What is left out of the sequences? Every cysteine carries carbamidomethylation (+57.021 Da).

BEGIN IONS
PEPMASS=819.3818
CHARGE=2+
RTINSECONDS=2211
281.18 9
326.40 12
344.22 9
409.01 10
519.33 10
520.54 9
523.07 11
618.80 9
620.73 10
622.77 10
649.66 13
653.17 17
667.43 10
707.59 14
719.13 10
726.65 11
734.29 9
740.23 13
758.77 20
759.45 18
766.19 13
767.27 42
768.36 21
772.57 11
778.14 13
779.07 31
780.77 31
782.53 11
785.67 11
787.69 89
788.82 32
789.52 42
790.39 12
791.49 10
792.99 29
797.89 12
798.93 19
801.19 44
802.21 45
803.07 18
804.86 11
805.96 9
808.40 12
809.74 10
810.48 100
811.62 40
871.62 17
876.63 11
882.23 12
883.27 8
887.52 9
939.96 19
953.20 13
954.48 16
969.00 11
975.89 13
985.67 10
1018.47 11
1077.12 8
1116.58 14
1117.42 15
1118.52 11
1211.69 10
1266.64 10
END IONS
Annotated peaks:
667.43: b5-H2O or b11^2
767.27: y7
768.36: y7 M+1
810.48: precursor-H2O^2
871.62: b7
1018.47: b8
1116.58: y10
Top hit: ETYKYADM[Oxidation]LAMSAK
Match probability: 70%
Other contenders: ETYKYADMLAM[Oxidation]SAK (prob. 30%)
Positional isomers that this scan does not fully resolve.
Organism: Escherichia coli

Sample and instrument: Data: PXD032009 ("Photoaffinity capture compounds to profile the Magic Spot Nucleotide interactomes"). Species listed for the study: Escherichia coli and Salmonella enterica subsp. enterica serovar Typhimurium. The digesting enzyme was trypsin. MS2 resolution: low (0.5 m/z tolerance).